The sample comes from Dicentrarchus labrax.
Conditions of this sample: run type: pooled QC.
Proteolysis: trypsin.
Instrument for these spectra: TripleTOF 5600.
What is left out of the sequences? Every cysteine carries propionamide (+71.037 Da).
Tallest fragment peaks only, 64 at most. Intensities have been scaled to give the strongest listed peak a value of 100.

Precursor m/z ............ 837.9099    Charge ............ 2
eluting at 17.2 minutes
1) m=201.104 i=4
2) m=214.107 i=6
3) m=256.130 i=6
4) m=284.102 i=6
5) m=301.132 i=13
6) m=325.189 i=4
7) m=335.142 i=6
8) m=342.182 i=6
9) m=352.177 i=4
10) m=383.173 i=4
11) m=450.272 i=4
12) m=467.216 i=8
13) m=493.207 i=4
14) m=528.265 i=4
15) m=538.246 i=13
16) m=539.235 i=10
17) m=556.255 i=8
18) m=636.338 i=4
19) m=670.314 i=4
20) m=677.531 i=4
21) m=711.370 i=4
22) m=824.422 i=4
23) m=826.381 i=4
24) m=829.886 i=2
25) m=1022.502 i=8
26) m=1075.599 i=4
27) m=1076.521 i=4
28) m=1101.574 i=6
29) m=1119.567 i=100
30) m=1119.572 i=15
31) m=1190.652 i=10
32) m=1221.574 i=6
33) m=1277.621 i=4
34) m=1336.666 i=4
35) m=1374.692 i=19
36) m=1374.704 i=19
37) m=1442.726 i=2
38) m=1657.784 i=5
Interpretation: WNPSAPPTSTGEVGFK
Estimated confidence: probable
PTMs: none
Molecular formula: C76H111N19O24
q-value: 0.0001
Species: Dicentrarchus labrax
Observed mass: 1673.805 Da
Peaks accounted for:
450.27: y4
636.34: y6
824.42: y8
1022.50: y10
1119.57: y11
1277.62: y13
1374.69: y14
301.13: b2
556.26: b5
1101.57: y11-H2O
284.10: b2-NH3
538.25: b5-H2O
539.24: b5-NH3
256.13: int PSA